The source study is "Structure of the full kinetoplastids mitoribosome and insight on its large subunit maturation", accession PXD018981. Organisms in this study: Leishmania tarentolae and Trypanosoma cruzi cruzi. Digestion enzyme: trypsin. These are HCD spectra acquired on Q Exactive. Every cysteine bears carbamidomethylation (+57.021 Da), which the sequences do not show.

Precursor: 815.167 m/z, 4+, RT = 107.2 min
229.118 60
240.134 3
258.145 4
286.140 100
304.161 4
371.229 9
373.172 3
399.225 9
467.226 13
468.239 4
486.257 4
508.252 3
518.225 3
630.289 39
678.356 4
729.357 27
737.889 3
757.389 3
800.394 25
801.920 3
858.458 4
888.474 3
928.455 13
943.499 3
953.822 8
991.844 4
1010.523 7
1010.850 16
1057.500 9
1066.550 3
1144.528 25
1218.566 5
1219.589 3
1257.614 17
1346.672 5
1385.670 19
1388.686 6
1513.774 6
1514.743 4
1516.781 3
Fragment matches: {"229.118": "b2", "258.145": "a3", "286.140": "b3", "304.161": "y2", "371.229": "a4", "399.225": "b4", "467.226": "y3", "486.257": "b5", "508.252": "internal SYTR", "630.289": "y4", "678.356": "b12-18(2+)", "729.357": "y5", "757.389": "y12(2+)", "800.394": "y6", "928.455": "y7", "953.822": "y23(3+)", "1010.523": "y25(3+)", "1010.850": "y25(3+)+i", "1057.500": "y8", "1144.528": "y9", "1257.614": "y10", "1385.670": "y11", "1513.774": "y12"}
Ranked matches:
#1 DLGLSYTRPLQENEKKQLSEQAVYYER 99%
Mods: none; Cleavages seen: 15 of 26; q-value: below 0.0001; From protein: Uncharacterized protein (LtaPh_2005600, A0A640KEI6); Protein's organism: Leishmania tarentolae; Observed mass: 3256.639 Da